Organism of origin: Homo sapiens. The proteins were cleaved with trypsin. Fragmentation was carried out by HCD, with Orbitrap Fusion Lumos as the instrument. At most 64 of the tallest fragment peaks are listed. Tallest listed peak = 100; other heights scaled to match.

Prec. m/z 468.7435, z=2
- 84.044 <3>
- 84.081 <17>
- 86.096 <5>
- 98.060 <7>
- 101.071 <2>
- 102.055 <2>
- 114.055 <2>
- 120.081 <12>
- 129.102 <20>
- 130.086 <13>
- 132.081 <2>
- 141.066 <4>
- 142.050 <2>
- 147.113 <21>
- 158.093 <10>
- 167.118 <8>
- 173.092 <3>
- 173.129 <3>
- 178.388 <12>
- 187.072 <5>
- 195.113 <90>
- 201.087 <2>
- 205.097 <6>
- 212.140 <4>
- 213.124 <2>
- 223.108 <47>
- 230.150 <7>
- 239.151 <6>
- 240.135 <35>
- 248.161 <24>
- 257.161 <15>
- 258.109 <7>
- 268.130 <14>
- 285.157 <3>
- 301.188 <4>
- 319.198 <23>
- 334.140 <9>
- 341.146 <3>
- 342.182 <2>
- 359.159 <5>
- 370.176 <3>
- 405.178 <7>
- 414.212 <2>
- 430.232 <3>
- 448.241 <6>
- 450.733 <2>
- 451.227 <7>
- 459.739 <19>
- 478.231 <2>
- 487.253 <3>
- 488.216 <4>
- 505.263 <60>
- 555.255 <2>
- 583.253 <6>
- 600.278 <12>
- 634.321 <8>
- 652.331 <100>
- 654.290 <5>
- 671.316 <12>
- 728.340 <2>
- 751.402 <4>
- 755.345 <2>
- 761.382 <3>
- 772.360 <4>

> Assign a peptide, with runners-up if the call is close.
{"[+57.0215]-QVFGEATK": "85%"}

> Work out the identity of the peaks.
[(84.04, "Imm-E-18"), (84.08, "Imm-K-17"), (101.07, "Imm-Q"), (102.06, "Imm-E"), (120.08, "Imm-F"), (129.10, "y1-18"), (130.09, "y1-17"), (147.11, "y1"), (158.09, "a1"), (173.09, "AT internal"), (187.07, "GE internal"), (201.09, "EA internal"), (205.10, "FG internal"), (230.15, "y2-18"), (248.16, "y2"), (257.16, "a2"), (258.11, "GEA internal"), (268.13, "b2-17"), (285.16, "b2"), (301.19, "y3-18"), (319.20, "y3"), (334.14, "FGE internal"), (359.16, "GEAT internal"), (405.18, "FGEA internal"), (414.21, "b3-18"), (430.23, "y4-18"), (448.24, "y4"), (459.74, "prec-18^2"), (487.25, "y5-18"), (505.26, "y5"), (600.28, "b5-18"), (634.32, "y6-18"), (652.33, "y6"), (671.32, "b6-18"), (751.40, "y7"), (772.36, "b7-18")]

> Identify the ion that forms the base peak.
m/z 652.331 is due to y6, that is, the last 6 residues (FGEATK), charge 1+.